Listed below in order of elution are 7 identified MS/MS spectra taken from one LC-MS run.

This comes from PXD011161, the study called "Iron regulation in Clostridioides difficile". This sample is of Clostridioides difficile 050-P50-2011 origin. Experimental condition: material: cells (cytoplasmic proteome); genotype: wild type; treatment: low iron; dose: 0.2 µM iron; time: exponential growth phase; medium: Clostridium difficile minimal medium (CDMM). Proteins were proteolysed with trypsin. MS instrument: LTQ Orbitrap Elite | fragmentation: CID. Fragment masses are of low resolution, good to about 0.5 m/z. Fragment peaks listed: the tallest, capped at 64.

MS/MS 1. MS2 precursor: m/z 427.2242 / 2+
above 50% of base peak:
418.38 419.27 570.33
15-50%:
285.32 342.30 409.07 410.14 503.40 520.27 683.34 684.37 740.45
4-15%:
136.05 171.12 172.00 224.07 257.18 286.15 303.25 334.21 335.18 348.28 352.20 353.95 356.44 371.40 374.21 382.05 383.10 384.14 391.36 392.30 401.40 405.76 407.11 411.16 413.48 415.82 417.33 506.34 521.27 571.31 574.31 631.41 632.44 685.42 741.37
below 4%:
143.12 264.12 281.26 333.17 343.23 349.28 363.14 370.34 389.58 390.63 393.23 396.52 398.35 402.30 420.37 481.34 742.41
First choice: LGYTASNK
Certainty: 99%
Monoisotopic mass: 852.4341 Da; Neutral mass: 852.434 Da
Labelled peaks:
348.28  y3
419.27  y4
520.27  y5
683.34  y6
342.30  y6^2+
740.45  y7
171.12  b2
334.21  b3
506.34  b5
417.33  b4-18
143.12  a2
418.38  parent-18^2+
136.05  imm(Y)
420.37  y4 iso1
521.27  y5 iso1
684.37  y6 iso1
741.37  y7 iso1

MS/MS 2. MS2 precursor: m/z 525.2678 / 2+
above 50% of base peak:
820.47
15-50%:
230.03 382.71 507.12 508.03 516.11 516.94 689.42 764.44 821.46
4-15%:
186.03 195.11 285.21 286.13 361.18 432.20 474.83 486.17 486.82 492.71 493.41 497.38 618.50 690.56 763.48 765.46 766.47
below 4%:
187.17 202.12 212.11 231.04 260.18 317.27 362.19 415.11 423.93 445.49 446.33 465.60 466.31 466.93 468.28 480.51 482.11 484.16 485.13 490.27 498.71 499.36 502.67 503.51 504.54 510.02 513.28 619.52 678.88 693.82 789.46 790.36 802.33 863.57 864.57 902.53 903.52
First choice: TQMATAEGLK
Certainty: 99%
Monoisotopic mass: 1048.5223 Da; Neutral mass: 1048.521 Da
Labelled peaks:
260.18  y2
317.27  y3
446.33  y4
618.50  y6
689.42  y7
820.47  y8
230.03  b2
361.18  b3
432.20  b4
903.52  b9
499.36  y5-18
212.11  b2-18
415.11  b4-17
202.12  a2
516.11  parent-18^2+
362.19  b3 iso1
619.52  y6 iso1
690.56  y7 iso1
821.46  y8 iso1

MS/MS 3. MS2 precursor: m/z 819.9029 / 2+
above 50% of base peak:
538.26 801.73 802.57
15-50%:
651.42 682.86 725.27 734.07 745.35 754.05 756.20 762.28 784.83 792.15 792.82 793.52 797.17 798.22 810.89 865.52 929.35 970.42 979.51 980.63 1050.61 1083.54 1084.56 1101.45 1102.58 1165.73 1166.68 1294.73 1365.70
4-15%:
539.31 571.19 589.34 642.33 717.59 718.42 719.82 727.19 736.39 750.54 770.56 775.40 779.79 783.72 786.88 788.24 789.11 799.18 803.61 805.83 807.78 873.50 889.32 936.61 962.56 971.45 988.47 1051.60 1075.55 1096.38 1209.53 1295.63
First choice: TATAEDANDVISYIR
Certainty: 99%
Monoisotopic mass: 1637.7897 Da; Neutral mass: 1637.791 Da
Labelled peaks:
538.26  y4
651.42  y5
750.54  y6
865.52  y7
979.51  y8
1050.61  y9
1165.73  y10
1294.73  y11
1365.70  y12
734.07  y13^2+
589.34  b6
889.32  b9
988.47  b10
1101.45  b11
962.56  y8-17
571.19  b6-18
642.33  b7-18
970.42  b10-18
1083.54  b11-18
1084.56  b11-17
810.89  parent-18^2+
539.31  y4 iso1
980.63  y8 iso1
1051.60  y9 iso1
1102.58  b11 iso1
1166.68  y10 iso1
1295.63  y11 iso1

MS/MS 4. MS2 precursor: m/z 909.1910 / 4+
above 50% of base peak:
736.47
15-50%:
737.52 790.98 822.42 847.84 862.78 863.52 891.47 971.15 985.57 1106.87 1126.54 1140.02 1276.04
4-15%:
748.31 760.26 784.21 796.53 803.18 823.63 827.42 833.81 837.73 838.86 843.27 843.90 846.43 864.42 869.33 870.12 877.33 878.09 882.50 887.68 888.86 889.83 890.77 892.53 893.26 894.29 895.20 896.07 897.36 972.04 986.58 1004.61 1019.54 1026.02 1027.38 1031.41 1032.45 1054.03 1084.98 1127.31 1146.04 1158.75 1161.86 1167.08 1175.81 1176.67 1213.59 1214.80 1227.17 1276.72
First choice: ITTEAAHGYSSYGNQIGLTTGQVAEVYDENFVAK
Certainty: 90%
Monoisotopic mass: 3632.7271 Da; Neutral mass: 3632.735 Da
Labelled peaks:
822.42  y7
985.57  y8
1213.59  y10
971.15  y18^2+
1031.41  b10
790.98  b15^2+
1175.81  b23^2+
986.58  y8 iso1
1032.45  b10 iso1

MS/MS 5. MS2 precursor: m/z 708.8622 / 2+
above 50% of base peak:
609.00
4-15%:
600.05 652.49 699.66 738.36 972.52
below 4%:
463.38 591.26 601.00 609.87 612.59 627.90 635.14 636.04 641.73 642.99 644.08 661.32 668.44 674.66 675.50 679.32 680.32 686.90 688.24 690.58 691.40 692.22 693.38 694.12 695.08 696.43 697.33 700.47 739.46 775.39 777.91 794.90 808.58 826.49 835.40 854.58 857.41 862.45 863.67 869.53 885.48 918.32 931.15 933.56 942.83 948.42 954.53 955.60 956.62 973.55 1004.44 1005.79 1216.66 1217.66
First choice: ISPFSFFQTNTK
Certainty: 99%
Monoisotopic mass: 1415.7085 Da; Neutral mass: 1415.710 Da
Labelled peaks:
463.38  y4
591.26  y5
738.36  y6
885.48  y7
972.52  y8
1216.66  y10
609.00  y10^2+
652.49  y11^2+
679.32  b6
600.05  y10-18^2+
739.46  y6 iso1
973.55  y8 iso1
1217.66  y10 iso1

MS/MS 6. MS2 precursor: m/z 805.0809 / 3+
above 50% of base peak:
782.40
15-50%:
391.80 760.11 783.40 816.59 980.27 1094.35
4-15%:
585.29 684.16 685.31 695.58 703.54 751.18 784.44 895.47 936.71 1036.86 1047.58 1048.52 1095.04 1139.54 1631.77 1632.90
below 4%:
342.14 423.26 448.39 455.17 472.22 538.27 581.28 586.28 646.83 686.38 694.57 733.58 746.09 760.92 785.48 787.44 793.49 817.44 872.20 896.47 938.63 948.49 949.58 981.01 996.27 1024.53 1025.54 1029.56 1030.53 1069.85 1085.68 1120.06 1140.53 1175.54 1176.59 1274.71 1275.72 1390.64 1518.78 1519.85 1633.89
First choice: LIDLSENYVKVDEIPFDFTR
Certainty: 99%
Monoisotopic mass: 2412.2213 Da; Neutral mass: 2412.221 Da
Labelled peaks:
423.26  y3
538.27  y4
782.40  y6
391.80  y6^2+
895.47  y7
1024.53  y8
1139.54  y9
733.58  y12^2+
872.20  y14^2+
936.71  y15^2+
980.27  y16^2+
1094.35  y18^2+
342.14  b3
948.49  b8
1047.58  b9
1274.71  b11
695.58  b12^2+
1518.78  b13
760.11  b13^2+
1631.77  b14
816.59  b14^2+
1029.56  b9-18
1030.53  b9-17
783.40  y6 iso1
896.47  y7 iso1
1025.54  y8 iso1
1048.52  b9 iso1
1140.53  y9 iso1
1275.72  b11 iso1
1519.85  b13 iso1
1632.90  b14 iso1

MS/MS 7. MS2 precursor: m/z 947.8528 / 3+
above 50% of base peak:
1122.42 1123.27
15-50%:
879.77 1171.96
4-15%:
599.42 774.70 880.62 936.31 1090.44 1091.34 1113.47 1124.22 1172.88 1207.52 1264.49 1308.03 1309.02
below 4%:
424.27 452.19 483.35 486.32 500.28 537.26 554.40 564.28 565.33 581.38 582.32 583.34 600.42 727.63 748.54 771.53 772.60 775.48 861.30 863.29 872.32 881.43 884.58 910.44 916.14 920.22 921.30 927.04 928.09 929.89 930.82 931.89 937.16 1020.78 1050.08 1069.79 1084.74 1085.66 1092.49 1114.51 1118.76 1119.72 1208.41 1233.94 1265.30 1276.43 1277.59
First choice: LNSNAVPM[Oxidation]QLPIGKEDSFIGIIDLLK
Certainty: 90%
Monoisotopic mass: 2840.5358 Da; Neutral mass: 2840.537 Da
Labelled peaks:
771.53  y7
884.58  y8
774.70  y14^2+
879.77  y16^2+
936.31  y17^2+
1122.42  y20^2+
1171.96  y21^2+
1207.52  y22^2+
1264.49  y23^2+
1308.03  y24^2+
872.32  y24^3+
599.42  b6
927.04  y17-18^2+
581.38  b6-18
582.32  b6-17
583.34  b6-17 iso1
600.42  b6 iso1
772.60  y7 iso1